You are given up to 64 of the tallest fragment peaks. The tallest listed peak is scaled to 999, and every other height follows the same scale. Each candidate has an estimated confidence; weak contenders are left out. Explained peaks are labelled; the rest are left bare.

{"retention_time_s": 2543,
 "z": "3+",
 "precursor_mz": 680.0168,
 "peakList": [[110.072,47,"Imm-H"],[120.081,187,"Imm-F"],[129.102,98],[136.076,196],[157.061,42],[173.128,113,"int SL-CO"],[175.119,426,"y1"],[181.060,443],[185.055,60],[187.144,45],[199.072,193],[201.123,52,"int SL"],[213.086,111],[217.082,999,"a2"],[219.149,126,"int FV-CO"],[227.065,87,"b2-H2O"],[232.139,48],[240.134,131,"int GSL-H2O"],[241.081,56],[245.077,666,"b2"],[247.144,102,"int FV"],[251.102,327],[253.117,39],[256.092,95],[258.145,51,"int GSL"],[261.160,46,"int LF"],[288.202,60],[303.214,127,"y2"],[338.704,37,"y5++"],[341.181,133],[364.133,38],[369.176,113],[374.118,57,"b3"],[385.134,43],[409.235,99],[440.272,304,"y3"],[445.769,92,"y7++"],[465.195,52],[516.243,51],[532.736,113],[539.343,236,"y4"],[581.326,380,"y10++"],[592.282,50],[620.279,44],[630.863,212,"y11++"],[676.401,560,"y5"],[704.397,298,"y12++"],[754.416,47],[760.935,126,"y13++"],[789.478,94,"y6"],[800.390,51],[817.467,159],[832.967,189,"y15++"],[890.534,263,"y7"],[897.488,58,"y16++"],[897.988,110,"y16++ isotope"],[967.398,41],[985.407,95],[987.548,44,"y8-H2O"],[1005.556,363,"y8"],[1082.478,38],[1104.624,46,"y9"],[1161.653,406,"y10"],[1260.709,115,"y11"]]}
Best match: DEEGSLFVGVDTIHVHKR
Reliability: firm, 99%
Calculated mass: 2037.0280 Da | Precursor mass error: +0.3 ppm | Protein: Chymotrypsin-C (CTRC, Q99895) | Protein's organism: Homo sapiens | Order not fixed by the main ion series: D1-E2, G4-S5

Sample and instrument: Sample species: Homo sapiens. Peptides were fragmented with HCD.